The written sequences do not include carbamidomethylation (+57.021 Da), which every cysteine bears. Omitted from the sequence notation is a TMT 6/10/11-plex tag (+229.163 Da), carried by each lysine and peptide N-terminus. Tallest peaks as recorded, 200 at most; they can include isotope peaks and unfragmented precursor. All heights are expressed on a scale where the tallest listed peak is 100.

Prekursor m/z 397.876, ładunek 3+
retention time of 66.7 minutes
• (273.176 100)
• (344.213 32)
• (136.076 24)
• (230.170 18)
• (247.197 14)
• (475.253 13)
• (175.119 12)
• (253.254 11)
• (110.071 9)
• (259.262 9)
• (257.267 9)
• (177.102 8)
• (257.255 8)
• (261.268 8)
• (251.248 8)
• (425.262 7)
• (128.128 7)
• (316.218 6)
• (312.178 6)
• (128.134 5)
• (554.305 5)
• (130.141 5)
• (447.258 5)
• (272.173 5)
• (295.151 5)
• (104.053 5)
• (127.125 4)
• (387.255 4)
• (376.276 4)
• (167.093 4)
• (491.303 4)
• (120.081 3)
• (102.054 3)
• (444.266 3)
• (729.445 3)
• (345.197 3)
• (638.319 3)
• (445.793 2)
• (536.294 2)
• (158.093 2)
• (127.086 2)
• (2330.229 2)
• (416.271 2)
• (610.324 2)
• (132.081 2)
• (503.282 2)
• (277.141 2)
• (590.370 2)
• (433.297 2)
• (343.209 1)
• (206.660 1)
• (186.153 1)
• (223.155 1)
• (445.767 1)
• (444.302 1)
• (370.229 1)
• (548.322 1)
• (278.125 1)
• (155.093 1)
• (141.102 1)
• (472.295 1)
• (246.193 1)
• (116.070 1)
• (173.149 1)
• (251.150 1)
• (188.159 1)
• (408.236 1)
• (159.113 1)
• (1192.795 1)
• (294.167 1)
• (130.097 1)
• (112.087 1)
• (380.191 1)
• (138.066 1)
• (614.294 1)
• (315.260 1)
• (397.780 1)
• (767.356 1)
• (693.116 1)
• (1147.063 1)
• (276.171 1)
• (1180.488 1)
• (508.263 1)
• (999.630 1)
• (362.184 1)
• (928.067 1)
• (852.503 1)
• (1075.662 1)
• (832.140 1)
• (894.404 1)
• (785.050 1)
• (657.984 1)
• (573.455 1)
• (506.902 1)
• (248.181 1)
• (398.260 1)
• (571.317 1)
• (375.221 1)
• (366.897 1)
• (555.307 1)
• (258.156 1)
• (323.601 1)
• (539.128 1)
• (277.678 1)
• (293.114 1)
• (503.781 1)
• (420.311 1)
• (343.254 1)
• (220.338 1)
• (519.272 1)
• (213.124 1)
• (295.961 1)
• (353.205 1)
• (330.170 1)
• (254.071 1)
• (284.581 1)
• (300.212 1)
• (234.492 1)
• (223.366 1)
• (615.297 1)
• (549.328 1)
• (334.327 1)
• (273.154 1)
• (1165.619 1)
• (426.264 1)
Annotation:
y1 +R: 175.119
y2 +H: 312.178
y3 +L: 425.262
y4 +E: 554.305
b1 +N: 344.213
b2 +M: 475.253
b3 +Y: 638.319
b4 +E: 767.356
y1-NH3: 158.093
y2-H2O: 294.167
y2-NH3: 295.151
y3-NH3: 408.236
y4-H2O: 536.294
a1: 316.218
a2: 447.258
a3: 610.324
internal-ELH-H2O: 362.184
internal-ELH: 380.191
E immonium: 102.054
M immonium: 104.053
H immonium: 110.071
R-NH3 immonium: 112.087
Y immonium: 136.076
cleaved tag: 230.170
reporter: 127.125
reporter: 128.128
reporter: 128.134
reporter: 130.141
y3 13C: 426.264
y4 13C: 555.307
Hits:
* NMYELHR 99%
Modifications: only the fixed ones
Matched intensity: 40%
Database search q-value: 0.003
Residues whose order the peaks leave open: none

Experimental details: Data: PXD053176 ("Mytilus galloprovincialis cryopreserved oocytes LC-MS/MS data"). The sample analysed here came from Mytilus galloprovincialis. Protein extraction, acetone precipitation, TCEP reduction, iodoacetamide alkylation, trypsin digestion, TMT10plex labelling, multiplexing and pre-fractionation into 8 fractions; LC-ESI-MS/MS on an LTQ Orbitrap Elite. Cleavage enzyme: trypsin. Instrument = LTQ Orbitrap Elite.